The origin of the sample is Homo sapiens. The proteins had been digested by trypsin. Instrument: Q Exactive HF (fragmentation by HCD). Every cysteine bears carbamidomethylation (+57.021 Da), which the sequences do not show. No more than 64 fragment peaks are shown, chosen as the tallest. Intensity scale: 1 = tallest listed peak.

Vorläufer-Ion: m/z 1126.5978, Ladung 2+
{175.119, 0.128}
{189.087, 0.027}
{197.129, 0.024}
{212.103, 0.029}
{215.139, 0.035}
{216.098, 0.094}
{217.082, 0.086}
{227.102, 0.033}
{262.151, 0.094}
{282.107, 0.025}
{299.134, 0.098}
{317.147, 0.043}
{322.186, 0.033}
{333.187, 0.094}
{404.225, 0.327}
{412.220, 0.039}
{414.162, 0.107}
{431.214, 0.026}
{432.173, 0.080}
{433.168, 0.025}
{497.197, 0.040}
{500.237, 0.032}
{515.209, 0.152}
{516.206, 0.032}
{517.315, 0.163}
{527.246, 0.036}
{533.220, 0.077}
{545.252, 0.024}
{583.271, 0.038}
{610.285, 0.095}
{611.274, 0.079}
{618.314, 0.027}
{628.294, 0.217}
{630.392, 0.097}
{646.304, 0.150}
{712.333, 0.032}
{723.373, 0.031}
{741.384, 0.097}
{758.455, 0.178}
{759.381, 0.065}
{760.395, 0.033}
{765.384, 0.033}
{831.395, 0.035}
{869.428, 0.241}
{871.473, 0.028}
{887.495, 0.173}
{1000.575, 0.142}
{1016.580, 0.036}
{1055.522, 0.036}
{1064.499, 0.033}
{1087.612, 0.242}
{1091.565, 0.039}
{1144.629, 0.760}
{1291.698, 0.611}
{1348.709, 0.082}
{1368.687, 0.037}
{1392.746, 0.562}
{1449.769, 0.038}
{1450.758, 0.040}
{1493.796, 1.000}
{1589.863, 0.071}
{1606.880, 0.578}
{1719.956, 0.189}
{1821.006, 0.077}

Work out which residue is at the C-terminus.
Arginine, symbol R.

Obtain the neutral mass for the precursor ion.
Computed: 2251.181 Da. Method: (m/z − 1.00728) × 2.

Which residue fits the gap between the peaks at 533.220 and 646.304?
It works out to 113.084, which fits leucine or isoleucine (L/I) (residue mass 113.084).

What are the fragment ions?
{"y1 +R": 175.119, "y2 +S": 262.151, "y3 +A": 333.187, "y4 +A": 404.225, "y5 +I": 517.315, "y6 +L": 630.392, "y7 +Q": 758.455, "y8 +E": 887.495, "y9 +L": 1000.575, "y10 +S": 1087.612, "y11 +G": 1144.629, "y12 +F": 1291.698, "y13 +T": 1392.746, "y14 +T": 1493.796, "y15 +L": 1606.880, "y16 +L": 1719.956, "y17 +T": 1821.006, "b2 +TD": 217.082, "b4 +SQ": 432.173, "b5 +T": 533.220, "b6 +L": 646.304, "b7 +L": 759.381, "y15-NH3": 1589.863, "b4-H2O": 414.162, "b5-H2O": 515.209, "b6-H2O": 628.294, "b7-H2O": 741.384, "a2": 189.087, "internal-TL-H2O": 197.129, "internal-TL": 215.139, "internal-SQ": 216.098, "internal-SQT-H2O": 299.134, "internal-SQT": 317.147}

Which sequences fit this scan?
TDSQTLLTTFGSLEQLIAASR
Confidence in the match: 99%

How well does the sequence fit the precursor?
The m/z should be 1126.5921 in theory, so the error is +5.1 ppm.

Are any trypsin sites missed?
Missed sites: 0.